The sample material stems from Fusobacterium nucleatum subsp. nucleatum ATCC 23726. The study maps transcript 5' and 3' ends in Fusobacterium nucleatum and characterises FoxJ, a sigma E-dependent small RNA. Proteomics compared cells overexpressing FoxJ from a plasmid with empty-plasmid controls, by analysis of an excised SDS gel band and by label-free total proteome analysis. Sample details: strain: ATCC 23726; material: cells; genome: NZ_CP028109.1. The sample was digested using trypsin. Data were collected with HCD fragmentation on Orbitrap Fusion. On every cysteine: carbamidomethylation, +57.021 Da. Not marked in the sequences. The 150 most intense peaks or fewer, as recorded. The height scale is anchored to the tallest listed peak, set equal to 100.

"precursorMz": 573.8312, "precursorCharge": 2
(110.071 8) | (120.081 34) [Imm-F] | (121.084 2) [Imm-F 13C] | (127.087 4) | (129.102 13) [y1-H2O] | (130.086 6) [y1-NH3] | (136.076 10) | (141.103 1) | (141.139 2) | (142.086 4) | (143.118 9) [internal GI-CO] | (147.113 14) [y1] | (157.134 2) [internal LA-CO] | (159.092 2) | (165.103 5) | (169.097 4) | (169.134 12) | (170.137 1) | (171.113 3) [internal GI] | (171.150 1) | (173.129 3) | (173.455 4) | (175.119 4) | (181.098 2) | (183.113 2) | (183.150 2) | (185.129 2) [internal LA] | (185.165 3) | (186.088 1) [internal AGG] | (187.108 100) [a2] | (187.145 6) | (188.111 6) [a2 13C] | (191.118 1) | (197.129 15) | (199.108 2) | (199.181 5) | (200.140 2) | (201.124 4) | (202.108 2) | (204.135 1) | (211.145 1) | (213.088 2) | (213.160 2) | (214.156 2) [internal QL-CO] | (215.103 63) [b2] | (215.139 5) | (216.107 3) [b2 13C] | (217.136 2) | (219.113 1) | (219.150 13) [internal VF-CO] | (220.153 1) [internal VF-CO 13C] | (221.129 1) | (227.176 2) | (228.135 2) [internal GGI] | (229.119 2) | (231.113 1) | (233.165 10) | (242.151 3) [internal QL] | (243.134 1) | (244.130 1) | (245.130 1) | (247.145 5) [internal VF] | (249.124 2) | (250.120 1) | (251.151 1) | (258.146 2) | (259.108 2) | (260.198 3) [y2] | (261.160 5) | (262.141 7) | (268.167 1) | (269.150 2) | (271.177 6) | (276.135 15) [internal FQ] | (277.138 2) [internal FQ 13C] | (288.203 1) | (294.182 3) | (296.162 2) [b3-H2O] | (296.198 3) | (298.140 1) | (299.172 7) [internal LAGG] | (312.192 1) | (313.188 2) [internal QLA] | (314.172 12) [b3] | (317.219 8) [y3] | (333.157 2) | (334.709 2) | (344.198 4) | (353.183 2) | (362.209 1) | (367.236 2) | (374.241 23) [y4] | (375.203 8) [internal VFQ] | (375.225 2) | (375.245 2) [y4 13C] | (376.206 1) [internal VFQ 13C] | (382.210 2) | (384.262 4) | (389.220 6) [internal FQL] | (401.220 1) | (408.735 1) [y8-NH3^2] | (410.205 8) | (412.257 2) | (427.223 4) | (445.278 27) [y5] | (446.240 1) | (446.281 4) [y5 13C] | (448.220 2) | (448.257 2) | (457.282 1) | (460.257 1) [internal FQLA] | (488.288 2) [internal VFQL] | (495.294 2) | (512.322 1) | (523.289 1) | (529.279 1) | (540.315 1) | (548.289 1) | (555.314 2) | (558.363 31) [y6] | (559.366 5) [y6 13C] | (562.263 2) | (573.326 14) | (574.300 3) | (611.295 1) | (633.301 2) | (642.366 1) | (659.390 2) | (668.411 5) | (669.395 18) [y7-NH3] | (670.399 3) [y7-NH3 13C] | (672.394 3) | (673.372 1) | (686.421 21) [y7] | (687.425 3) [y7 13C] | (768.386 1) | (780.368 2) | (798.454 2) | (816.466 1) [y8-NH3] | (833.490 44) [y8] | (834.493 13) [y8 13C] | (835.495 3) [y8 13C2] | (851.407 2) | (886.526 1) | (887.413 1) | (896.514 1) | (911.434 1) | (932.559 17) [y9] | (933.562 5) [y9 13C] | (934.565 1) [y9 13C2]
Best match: DVVFQLAGGIK
Reliability: 99%
Modifications: none | Elemental formula: C53H87N13O15 | Mass error: +3.0 ppm | Matched intensity: 67% | Bonds covered: 9 of 10 | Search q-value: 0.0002 | Measured neutral mass: 1145.648 Da